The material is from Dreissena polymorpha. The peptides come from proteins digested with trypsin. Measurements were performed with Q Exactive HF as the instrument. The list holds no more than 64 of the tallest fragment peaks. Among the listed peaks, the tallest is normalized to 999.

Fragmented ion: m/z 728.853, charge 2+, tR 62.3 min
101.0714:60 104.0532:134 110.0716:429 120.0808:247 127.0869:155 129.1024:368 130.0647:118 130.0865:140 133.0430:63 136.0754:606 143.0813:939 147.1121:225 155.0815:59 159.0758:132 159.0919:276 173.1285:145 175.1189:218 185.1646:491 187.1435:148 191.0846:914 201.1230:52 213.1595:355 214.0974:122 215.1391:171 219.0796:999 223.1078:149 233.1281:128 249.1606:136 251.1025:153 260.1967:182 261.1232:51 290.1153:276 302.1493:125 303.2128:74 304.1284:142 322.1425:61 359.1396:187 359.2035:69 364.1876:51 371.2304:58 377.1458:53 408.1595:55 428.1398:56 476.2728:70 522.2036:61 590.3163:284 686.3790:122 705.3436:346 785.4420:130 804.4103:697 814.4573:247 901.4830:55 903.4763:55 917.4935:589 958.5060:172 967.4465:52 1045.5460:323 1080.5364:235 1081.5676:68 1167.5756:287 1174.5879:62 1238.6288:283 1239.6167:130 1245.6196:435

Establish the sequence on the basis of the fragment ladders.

A precursor at m/z 728.853 with charge 2+ means a neutral mass of 1455.691 Da.

We read the y series from the C-terminus, starting from water plus a proton (19.018):
y1 147.1121: +128.0943 = K
y2 260.1967: +113.0846 = L/I
y4 476.2728: +216.0761 = a gap (could be D + T, or E + S, in either order)
y5 590.3163: +114.0435 = N
y6 705.3436: +115.0273 = D
y7 804.4103: +99.0667 = V
y8 917.4935: +113.0832 = L/I
y10 1167.5756: +250.0821 = a gap (could be S + Y, in either order)
y11 1238.6288: +71.0532 = A
MH+ exceeds the last y ion by 218.07, corresponding to a gap (could be A + M(+15.99), or M + S, in either order)

Reading the b ions from the N-terminus, with a proton (1.007) as the start:
b2 219.0796: +218.0723 = a gap (could be A + M(+15.99), or M + S, in either order)
b3 290.1153: +71.0357 = A
b4 377.1458: +87.0305 = S

Joining the ladders at b 377.1458 and y 917.4935: 163.07 = Y

From these steps alone: [218.0723]ASYLVDN[216.0761]LK. Any L could be I.

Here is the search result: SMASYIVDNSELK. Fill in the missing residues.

218.0723 Da is SM, whose residues add up to 218.073.
216.0761 Da is SE, whose residues add up to 216.075.
Its calculated mass is 1455.692 Da, and the precursor gives 1455.691.

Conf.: secure
Fragment assignments:
147.1121  y_1
260.1967  y_2
476.2728  y_4
590.3163  y_5
705.3436  y_6
804.4103  y_7
917.4935  y_8
1080.5364  y_9
1167.5756  y_10
1238.6288  y_11
219.0796  b_2
290.1153  b_3
377.1458  b_4
129.1024  y_1-H2O
130.0865  y_1-NH3
371.2304  y_3-H2O
359.1396  b_4-H2O
522.2036  b_5-H2O
191.0846  a_2
159.0758  internal-AS
185.1646  internal-IV-CO
213.1595  internal-IV
223.1078  internal-SY-CO
251.1025  internal-SY
304.1284  internal-ASY-H2O
322.1425  internal-ASY
364.1876  internal-SYI
104.0532  imm. M
136.0754  imm. Y